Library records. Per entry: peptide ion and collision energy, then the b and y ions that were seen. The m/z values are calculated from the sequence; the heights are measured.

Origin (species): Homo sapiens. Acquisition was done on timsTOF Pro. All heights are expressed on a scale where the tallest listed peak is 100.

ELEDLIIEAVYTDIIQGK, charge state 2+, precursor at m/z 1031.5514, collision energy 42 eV
[243.134,5] [b2]
[332.193,44] [y3]
[372.177,61] [b3]
[445.277,75] [y4]
[487.203,34] [b4]
[558.361,55] [y5]
[600.288,52] [b5]
[673.388,52] [y6]
[713.372,100] [b6]
[774.436,18] [y7]
[826.456,18] [b7]
[937.499,38] [y8]
[955.498,26] [b8]
[1026.535,19] [b9]
[1036.567,26] [y9]
[1107.604,29] [y10]
[1125.604,51] [b10]
[1236.647,22] [y11]
[1288.667,24] [b11]
[1349.731,30] [y12]
[1462.815,18] [y13]

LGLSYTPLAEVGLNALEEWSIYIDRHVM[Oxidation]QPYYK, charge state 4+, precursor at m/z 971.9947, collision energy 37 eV
[534.292,48] [b5]
[619.311,42] [y9++]
[635.340,100] [b6]
[916.514,32] [b9]
[1007.996,46] [y15++]
[1137.038,73] [y17++]
[1193.580,38] [y18++]
[1499.810,10] [b15]

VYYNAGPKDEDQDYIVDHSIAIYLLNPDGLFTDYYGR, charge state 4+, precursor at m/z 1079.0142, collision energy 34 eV
[395.204,56] [y3]
[558.267,24] [y4]
[603.775,69] [y10++]
[652.301,74] [y11++]
[673.294,55] [y5]
[709.323,100] [y12++]
[765.865,71] [y13++]
[774.342,50] [y6]
[921.410,48] [y7]
[1061.971,65] [b18++]
[1091.516,53] [y9]
[1303.595,14] [y11]
[1448.706,76] [b25++]

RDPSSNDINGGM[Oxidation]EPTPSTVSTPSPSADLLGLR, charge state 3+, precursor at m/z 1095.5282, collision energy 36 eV
[345.224,38] [y3]
[695.289,60] [b13++]
[886.381,28] [b17++]
[936.905,23] [b18++]
[986.439,19] [b19++]
[999.449,42] [b9]
[1013.029,25] [y20++]
[1080.479,100] [b21++]
[1125.626,48] [y11]
[1697.907,16] [y17]

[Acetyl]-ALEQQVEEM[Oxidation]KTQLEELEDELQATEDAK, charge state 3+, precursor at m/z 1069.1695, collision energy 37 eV
[333.177,42] [y3]
[462.219,100] [y4]
[563.267,69] [y5]
[624.783,82] [y11++]
[634.304,81] [y6]
[762.363,30] [y7]
[875.447,64] [y8]
[979.475,43] [b16++]
[1043.996,70] [b17++]
[1119.516,8] [y10]
[1372.645,75] [b23++]

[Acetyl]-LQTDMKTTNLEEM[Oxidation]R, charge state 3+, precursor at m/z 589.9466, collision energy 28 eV
[385.208,54] [b3]
[538.258,100] [b9++]
[569.282,48] [y9++]
[594.800,65] [b10++]
[742.840,79] [y12++]
[1009.462,61] [y8]
[1075.509,28] [b9]
[1188.593,39] [b10]

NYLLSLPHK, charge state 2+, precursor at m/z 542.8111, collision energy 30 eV
[278.114,55] [b2]
[284.172,30] [y2]
[381.224,73] [y3]
[391.198,85] [b3]
[494.309,31] [y4]
[504.282,23] [b4]
[581.341,73] [y5]
[591.314,8] [b5]
[694.425,52] [y6]
[704.398,19] [b6]
[807.509,100] [y7]
[938.509,32] [b8]
[970.572,25] [y8]

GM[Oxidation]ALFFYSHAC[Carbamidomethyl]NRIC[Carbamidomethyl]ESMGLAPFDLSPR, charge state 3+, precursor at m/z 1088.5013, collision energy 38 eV
[272.172,59] [y2]
[359.204,88] [y3]
[571.260,64] [b10++]
[786.348,52] [b13++]
[846.385,32] [b7]
[1070.476,76] [b9]
[1096.463,100] [b18++]
[1097.514,57] [y19++]
[1166.043,51] [y20++]
[1265.560,44] [b22++]
[1339.095,66] [b23++]

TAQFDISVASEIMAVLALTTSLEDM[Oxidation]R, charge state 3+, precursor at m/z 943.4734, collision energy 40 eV
[322.154,100] [y2]
[563.246,29] [b5]
[633.324,56] [y11++]
[676.330,24] [b6]
[679.308,13] [y5]
[766.340,39] [y6]
[783.897,93] [y14++]
[867.388,78] [y7]
[933.468,37] [b9]
[968.435,44] [y8]
[1081.519,51] [y9]
[1152.557,41] [y10]
[1364.709,42] [y12]

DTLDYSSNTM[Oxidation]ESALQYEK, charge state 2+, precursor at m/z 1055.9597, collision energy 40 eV
[330.166,25] [b3]
[439.219,59] [y3]
[445.193,82] [b4]
[567.277,100] [y4]
[608.256,31] [b5]
[680.361,29] [y5]
[695.288,46] [b6]
[751.398,24] [y6]
[782.320,55] [b7]
[838.430,45] [y7]
[967.473,43] [y8]
[1114.509,36] [y9]
[1144.446,33] [b10]
[1215.556,29] [y10]
[1273.489,31] [b11]
[1416.631,29] [y12]
[1503.663,16] [y13]